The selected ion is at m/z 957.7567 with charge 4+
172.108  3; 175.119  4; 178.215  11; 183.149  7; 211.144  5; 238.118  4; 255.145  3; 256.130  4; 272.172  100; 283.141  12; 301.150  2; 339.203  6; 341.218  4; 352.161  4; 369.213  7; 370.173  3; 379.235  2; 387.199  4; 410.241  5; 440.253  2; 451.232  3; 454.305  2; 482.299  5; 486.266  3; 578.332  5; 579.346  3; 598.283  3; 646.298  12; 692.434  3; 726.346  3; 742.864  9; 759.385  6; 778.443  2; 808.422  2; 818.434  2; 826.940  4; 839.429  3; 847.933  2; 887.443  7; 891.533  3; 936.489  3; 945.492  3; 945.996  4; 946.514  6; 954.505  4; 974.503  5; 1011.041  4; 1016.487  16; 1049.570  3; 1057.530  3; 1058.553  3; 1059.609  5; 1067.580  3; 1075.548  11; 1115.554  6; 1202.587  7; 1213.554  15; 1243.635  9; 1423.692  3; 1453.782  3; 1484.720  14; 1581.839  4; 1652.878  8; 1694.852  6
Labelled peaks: 175.119 y1+, 272.172 y2+, 387.199 y3+, 486.266 y4+, 646.298 y5+, 759.385 y6+, 887.443 y7+, 1016.487 y8+, 1115.554 y9+, 1202.587 y10+, 1484.720 y13+, 742.864 y13++, 1694.852 y15+, 847.933 y15++, 974.503 b9+, 1075.548 b10+, 1243.635 b12+, 1453.782 b14+, 1581.839 b15+, 1652.878 b16+, 826.940 b16++, 954.505 b19++, 1011.041 b20++, 1067.580 b21++, 255.145 y2-NH3+, 370.173 y3-NH3+, 839.429 y15-NH3++, 1057.530 b10-H2O+, 818.434 b16-NH3++, 945.492 b19-H2O++, 945.996 b19-NH3++, 183.149 PI-CO internal, 211.144 PI internal, 238.118 APS-H2O internal, 256.130 APS internal, 283.141 PGQ internal, 301.150 TAQ internal, 339.203 PIQ internal, 369.213 PSAI internal, 379.235 PAPI internal, 410.241 APIQ internal, 482.299 PSAIL internal, 578.332 PAPIQA internal, 598.283 PGQSVE internal
Sequences that fit:
- IKEATMTAQTPAPIQAPSAILPLPGQSVEQLC[Carbamidomethyl]VDPR (99%)
PTMs: carbamidomethylation on C32 | Monoisotopic mass: 3826.9961 Da | Precursor mass error: +0.4 ppm | Explained intensity: 80% | Backbone bonds with an ion: 20 of 35 | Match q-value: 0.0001 | Measured neutral mass: 3826.998 Da

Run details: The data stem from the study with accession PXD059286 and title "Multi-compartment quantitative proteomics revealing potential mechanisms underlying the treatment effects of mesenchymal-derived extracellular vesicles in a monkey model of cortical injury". The sample analysed here came from Macaca mulatta. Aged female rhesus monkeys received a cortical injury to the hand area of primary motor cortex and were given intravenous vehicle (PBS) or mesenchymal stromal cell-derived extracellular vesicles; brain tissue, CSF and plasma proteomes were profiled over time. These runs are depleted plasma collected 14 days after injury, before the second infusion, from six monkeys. Conditions of this sample: material: depleted plasma; health: cortical injury of primary motor cortex; time: 14 days after injury (before second infusion). Protein cleavage by trypsin. Fragmentation by HCD; spectra measured on Orbitrap Fusion Lumos.